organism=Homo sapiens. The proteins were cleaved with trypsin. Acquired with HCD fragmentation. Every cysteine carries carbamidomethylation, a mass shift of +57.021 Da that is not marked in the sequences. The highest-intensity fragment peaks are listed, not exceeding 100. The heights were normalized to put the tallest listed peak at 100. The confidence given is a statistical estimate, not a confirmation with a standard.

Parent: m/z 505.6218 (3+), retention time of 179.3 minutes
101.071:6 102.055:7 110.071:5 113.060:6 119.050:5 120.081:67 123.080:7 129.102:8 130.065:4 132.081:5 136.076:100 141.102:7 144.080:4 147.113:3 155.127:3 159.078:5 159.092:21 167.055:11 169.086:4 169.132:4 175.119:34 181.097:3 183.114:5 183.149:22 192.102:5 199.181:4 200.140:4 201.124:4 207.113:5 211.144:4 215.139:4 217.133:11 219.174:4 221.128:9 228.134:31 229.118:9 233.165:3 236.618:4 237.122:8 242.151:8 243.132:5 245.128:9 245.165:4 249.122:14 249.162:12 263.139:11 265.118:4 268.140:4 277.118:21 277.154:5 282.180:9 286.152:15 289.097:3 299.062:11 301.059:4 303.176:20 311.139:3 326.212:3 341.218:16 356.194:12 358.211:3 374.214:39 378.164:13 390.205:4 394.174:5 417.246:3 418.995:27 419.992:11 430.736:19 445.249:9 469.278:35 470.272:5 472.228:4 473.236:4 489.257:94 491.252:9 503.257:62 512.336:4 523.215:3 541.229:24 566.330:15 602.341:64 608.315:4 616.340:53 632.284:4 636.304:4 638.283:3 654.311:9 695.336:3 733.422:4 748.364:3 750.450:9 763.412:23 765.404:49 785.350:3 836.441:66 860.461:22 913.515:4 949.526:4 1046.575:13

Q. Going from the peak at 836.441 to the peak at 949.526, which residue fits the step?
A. It works out to 113.085, which fits leucine or isoleucine (L/I) (residue mass 113.084).

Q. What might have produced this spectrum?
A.
  LNLQPLAYLWQR: 0.99

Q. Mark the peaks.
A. 101.071 is Imm-Q, 136.076 is Imm-Y, 159.092 is Imm-W, 175.119 is y1, 183.149 is int. PL-28, 200.140 is a2, 211.144 is int. PL, 228.134 is b2, 236.618 is y3-17(2+), 242.151 is int. LQ, 249.162 is int. YL-28, 277.154 is int. YL, 282.180 is int. PLA, 286.152 is y2-17, 303.176 is y2, 341.218 is b3, 356.194 is int. NLQ, 469.278 is b4, 472.228 is y3-17, 489.257 is y3, 566.330 is b5, 602.341 is y4, 733.422 is b7-17, 750.450 is b7, 765.404 is y5, 836.441 is y6, 913.515 is b8, 949.526 is y7, 1046.575 is y8
Probable second peptide in the scan: YTFEIPFLEAQR, charge 3, m/z 505.26; its peaks: 265.118 is b2, 374.214 is y3, 503.257 is y4, 541.229 is b4, 616.340 is y5, 654.311 is b5, 763.412 is y6, 860.461 is y7